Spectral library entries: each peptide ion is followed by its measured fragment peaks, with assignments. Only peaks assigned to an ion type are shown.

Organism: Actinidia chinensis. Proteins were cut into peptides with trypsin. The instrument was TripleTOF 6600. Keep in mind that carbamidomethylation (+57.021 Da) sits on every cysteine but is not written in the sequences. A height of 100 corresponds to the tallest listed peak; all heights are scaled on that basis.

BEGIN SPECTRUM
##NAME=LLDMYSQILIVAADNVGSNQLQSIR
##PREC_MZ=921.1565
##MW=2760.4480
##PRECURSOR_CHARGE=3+
M/Z  rel_int  Ion
136.078  8  imm(Y)
199.178  10  a2
214.119  4  NV internal
227.177  7  b2
284.197  4  IVA internal
288.206  4  y2
342.205  10  b3
375.237  18  y3
379.164  5  YSQ internal
473.238  4  b4
503.295  10  y4
551.312  4  y10 2+
616.376  11  y5
744.431  7  y6
851.400  11  b7
858.474  9  y7
936.488  6  a8
945.524  11  y8
946.466  6  b8-H2O
964.488  19  b8
984.518  18  y9-H2O
1002.533  100  y9
1077.570  26  b9
1101.591  7  y10
1190.653  18  b10
1215.651  10  y11
1289.702  2  b11
1313.626  4  y12-NH3
1330.681  15  y12
1384.708  7  y13-NH3
1401.700  13  y13
1455.737  4  y14-NH3
1472.734  3  y14
END SPECTRUM
Chance of being right: 99%

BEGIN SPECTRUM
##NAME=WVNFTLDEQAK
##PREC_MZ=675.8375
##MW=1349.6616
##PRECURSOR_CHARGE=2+
M/Z  rel_int  Ion
159.091  12  imm(W)
218.150  2  y2
245.079  2  DE internal
258.162  46  a2
286.157  18  b2
346.212  2  y3
383.174  3  b3-NH3
400.198  11  b3
475.253  5  y4
519.273  2  a4
547.263  3  b4
590.276  7  y5
666.833  2  precursor-H2O 2+
667.327  11  precursor-NH3 2+
703.364  13  y6
804.410  27  y7
951.479  23  y8
988.443  1  b8-NH3
1047.506  3  y9-H2O
1048.495  7  y9-NH3
1065.522  100  y9
1164.588  12  y10
END SPECTRUM
Chance of being right: 99%

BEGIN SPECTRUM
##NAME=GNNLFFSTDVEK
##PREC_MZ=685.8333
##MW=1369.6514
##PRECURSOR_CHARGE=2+
M/Z  rel_int  Ion
120.082  1  imm(F)
130.087  1  y1-NH3
147.115  2  y1
154.061  1  b2-H2O
155.046  2  b2-NH3
172.071  11  b2
258.118  5  a3
269.091  7  b3-NH3
276.154  3  y2
286.115  24  b3
342.177  1  NNL internal
371.206  12  a4
375.220  5  y3
381.186  1  b4-H2O
382.174  3  b4-NH3
399.197  15  b4
451.182  1  FSTD internal
490.248  6  y4
518.269  3  a5
529.240  4  b5-NH3
546.270  5  b5
591.301  7  y5
648.309  2  y11-H2O 2+
676.303  2  b6-NH3
676.827  1  precursor-H2O 2+
677.318  4  precursor-NH3 2+
678.327  21  y6
807.384  1  y7-H2O
825.399  70  y7
954.456  2  y8-H2O
972.473  100  y8
1085.552  16  y9
1182.580  1  y10-NH3
1199.609  4  y10
END SPECTRUM
Chance of being right: 99%

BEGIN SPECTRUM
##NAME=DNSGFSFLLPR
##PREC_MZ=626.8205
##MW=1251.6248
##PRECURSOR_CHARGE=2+
M/Z  rel_int  Ion
120.081  20  imm(F)
230.076  20  b2
272.170  87  y2
317.113  27  b3
498.334  20  y4
521.198  33  b5
732.441  100  y6
868.368  20  b8
879.503  47  y7
936.532  67  y8
981.479  13  b9
1023.562  73  y9
END SPECTRUM
Chance of being right: 99%